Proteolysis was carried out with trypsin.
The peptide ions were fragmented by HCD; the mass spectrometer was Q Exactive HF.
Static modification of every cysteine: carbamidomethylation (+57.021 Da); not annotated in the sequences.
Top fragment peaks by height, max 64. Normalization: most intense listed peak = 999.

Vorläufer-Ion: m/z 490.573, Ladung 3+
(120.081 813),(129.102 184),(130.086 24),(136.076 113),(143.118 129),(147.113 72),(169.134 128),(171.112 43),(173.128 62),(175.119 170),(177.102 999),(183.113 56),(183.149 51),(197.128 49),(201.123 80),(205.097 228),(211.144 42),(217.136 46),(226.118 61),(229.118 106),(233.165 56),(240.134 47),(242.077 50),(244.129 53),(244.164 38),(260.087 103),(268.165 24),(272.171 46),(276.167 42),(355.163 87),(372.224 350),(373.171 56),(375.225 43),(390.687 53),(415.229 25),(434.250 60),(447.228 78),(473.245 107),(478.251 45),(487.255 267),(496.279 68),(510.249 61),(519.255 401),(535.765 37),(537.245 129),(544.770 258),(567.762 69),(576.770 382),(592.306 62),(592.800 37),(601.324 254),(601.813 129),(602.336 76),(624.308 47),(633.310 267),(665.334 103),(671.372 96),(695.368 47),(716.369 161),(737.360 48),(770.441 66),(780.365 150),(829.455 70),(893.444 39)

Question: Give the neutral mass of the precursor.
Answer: 1468.697 Da [(m/z − 1.00728) × 3].

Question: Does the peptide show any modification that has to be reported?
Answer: Yes, it bears oxidation on M11.

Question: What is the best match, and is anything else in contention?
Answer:
- GFLDGSLDKNM[+15.9949]TR 99%

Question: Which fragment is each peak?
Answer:
- y1, 175.12
- y2, 276.17
- y4, 537.25
- y5, 665.33
- y6, 780.37
- y6(2+), 390.69
- y7, 893.44
- y7(2+), 447.23
- y9(2+), 519.26
- y10(2+), 576.77
- y11(2+), 633.31
- b2, 205.10
- y4-64, 473.25
- y6-64, 716.37
- y7-64, 829.46
- y7-64(2+), 415.23
- y9-64(2+), 487.26
- y9-18(2+), 510.25
- y10-64(2+), 544.77
- y10-18(2+), 567.76
- y11-18(2+), 624.31
- a2, 177.10
- int(SL-28), 173.13
- int(SL-18), 183.11
- int(SL), 201.12
- int(LD), 229.12
- int(DGS-18), 242.08
- int(DK), 244.13
- int(DGS), 260.09
- int(LDGS), 373.17
- F immonium, 120.08